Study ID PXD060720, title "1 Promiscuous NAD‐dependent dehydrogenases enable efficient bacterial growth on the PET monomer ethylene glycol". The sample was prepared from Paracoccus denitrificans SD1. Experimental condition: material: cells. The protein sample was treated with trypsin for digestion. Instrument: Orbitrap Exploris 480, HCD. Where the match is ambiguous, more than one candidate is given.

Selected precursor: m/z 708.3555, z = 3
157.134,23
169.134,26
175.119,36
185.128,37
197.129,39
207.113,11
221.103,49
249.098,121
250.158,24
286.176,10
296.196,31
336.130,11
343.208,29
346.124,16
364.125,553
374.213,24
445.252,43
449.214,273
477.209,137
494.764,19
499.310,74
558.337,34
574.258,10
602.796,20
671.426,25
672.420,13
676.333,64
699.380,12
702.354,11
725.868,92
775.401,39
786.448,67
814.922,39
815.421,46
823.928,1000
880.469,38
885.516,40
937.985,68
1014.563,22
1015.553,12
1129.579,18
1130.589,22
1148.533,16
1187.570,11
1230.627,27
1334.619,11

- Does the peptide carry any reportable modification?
  Yes, this peptide has cyclisation to pyroglutamate on the N-terminus.

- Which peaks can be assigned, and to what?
  169.13,int(PV-CO)
175.12,y1
197.13,int(PV)
221.10,a2
249.10,b2
250.16,y4 2+
296.20,int(PVV)
336.13,a3
343.21,y3
364.13,b3
449.21,a4
477.21,b4
494.76,y9 2+
499.31,y4
574.26,b5
602.80,y11 2+
676.33,y12 2+
702.35,parent-H2O 3+
725.87,y13 2+
775.40,y14 2+
814.92,y15-H2O 2+
815.42,y15-NH3 2+
823.93,y15 2+
880.47,y16 2+
937.99,y17 2+
1187.57,y11-NH3

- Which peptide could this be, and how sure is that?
  [Gln->pyro-Glu]-QHDIPVVFSESTVSDRPAR
ID confidence: 0.99
Not ruled out: nothing close
Apparently also in the isolation window: LATDEVDLLAAQR (2+), giving b2 185.13, b3 286.18, y3 374.21, y4 445.25, y5 558.34, y7 786.45, y8 885.52, y9 1014.56, y10 1129.58, y11 1230.63